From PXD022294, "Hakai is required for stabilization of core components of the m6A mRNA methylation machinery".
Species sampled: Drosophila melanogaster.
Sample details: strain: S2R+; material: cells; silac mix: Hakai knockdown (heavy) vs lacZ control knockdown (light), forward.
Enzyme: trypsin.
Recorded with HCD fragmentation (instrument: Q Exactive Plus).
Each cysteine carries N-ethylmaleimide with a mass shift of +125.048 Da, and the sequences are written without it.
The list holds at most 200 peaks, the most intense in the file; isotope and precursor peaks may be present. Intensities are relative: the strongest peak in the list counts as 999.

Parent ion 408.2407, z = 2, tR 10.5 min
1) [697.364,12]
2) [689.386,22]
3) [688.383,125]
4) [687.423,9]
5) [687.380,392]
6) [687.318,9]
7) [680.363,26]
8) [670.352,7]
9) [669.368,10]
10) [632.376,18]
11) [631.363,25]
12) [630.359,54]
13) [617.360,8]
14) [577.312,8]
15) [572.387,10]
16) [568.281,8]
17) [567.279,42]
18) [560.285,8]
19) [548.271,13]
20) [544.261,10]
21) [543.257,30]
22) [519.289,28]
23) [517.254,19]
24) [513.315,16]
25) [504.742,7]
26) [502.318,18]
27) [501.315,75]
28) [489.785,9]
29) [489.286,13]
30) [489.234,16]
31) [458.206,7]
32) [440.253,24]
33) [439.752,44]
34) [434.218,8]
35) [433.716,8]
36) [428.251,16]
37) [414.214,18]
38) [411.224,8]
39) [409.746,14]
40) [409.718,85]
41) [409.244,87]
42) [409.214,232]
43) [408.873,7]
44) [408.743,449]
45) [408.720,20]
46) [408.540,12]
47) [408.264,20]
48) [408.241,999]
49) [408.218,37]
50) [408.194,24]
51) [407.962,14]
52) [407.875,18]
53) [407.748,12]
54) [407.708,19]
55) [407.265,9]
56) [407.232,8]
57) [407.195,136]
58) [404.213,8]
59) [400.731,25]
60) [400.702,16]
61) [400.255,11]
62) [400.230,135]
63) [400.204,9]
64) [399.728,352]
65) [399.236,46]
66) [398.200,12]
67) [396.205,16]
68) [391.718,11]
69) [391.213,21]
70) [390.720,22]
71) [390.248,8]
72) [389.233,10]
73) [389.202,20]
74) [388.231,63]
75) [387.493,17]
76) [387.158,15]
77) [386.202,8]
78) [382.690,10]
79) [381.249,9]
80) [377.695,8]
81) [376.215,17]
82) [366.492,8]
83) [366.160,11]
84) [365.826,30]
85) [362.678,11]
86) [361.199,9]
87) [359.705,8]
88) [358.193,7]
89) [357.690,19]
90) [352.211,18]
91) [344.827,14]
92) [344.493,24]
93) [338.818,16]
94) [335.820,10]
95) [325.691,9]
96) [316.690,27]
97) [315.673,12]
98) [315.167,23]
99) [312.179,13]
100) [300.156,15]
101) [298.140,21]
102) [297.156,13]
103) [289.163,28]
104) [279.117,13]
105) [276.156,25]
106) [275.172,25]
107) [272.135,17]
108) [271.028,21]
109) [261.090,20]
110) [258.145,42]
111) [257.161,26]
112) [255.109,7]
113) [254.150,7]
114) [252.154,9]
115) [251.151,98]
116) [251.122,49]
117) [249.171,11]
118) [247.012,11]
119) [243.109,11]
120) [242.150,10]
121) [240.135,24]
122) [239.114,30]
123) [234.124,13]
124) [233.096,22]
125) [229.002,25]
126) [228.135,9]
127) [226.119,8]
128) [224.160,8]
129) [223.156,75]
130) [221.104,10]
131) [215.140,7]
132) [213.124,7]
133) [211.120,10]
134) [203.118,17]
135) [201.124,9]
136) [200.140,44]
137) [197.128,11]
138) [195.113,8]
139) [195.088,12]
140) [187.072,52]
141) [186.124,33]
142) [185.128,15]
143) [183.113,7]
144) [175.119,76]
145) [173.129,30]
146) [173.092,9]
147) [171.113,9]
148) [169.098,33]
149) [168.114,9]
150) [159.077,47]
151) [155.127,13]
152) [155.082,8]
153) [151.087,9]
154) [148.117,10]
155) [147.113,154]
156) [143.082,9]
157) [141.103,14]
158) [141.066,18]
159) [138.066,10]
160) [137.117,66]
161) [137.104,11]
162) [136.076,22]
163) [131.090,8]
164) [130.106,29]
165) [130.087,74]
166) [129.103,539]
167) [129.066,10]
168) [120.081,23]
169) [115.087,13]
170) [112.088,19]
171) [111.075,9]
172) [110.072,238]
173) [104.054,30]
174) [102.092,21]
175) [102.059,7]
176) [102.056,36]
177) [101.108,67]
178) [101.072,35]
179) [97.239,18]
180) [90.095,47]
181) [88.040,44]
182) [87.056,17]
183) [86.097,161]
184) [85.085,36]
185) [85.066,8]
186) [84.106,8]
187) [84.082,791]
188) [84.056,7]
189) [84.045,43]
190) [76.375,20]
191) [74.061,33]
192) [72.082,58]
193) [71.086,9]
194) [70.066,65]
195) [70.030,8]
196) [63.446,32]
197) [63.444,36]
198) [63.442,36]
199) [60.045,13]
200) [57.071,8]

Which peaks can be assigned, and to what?
175.119 -> y1, 289.163 -> y2, 388.231 -> y3, 501.315 -> y4, 630.359 -> y5, 687.380 -> y6, 186.124 -> b2, 315.167 -> b3, 428.251 -> b4, 272.135 -> y2-NH3, 669.368 -> y6-H2O, 670.352 -> y6-NH3, 168.114 -> b2-H2O, 169.098 -> b2-NH3, 297.156 -> b3-H2O, 298.140 -> b3-NH3, 411.224 -> b4-NH3, 312.179 -> b6-H2O^2, 101.108 -> a1, 400.255 -> a4, 399.236 -> p-H2O^2, 399.728 -> p-NH3^2, 408.241 -> p^2, 300.156 -> internal-GEI, 72.082 -> imm V, 84.045 -> imm E-H2O, 84.082 -> imm K-NH3, 86.097 -> imm L/I, 87.056 -> imm N, 102.056 -> imm E, 112.088 -> imm R-NH3, 85.085 -> imm K-NH3+i, 389.233 -> y3+i, 400.230 -> p-NH3^2+i, 400.731 -> p-NH3^2+2i, 502.318 -> y4+i, 631.363 -> y5+i, 688.383 -> y6+i, 689.386 -> y6+2i

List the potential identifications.
KGEIVNR, probability 0.99

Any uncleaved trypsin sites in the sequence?
Yes: after K1 (1 in all).

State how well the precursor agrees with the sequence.
The error is +0.9 ppm relative to the theoretical m/z of 408.2403.

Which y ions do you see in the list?
y1, y2, y3, y4, y5 and y6.